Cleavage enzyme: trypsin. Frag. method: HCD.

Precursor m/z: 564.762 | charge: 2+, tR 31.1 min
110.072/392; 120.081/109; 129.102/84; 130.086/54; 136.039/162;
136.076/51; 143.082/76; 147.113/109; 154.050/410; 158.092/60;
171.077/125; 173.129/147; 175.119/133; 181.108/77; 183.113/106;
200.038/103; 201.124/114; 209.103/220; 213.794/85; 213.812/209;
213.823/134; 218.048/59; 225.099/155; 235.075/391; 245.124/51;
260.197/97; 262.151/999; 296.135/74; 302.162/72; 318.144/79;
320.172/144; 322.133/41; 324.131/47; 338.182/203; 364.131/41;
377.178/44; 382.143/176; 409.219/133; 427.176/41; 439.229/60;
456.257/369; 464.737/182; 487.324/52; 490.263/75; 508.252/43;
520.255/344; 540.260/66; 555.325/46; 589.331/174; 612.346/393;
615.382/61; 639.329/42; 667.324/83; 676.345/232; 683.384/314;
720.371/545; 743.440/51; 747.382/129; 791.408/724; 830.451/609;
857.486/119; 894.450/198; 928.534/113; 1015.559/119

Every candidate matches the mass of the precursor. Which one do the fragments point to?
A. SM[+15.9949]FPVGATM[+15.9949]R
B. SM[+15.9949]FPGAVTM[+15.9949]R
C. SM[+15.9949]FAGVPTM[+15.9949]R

C, namely SM[+15.9949]FAGVPTM[+15.9949]R.

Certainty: 99%
Peak assignments:
mz,ion
830.451,y8-CH4SO
612.346,y6-CH4SO
235.075,b2
456.257,y4-CH4SO
520.255,y4
683.384,y7-CH4SO
676.345,y6
894.450,y8
382.143,b3
175.119,y1
747.382,y7
171.077,b2-CH4SO
120.081,Imm-F
318.144,b3-CH4SO
158.092,y1-NH3
555.325,y5-CH4SO
364.131,b3-H2O
Likely also present: LSANQQNILK, charge 2, m/z 564.82; its peaks: y1 147.113, b2 201.124, y2 260.197, y4 487.324, y5 615.382, y6 743.440, y7 857.486, y9 1015.559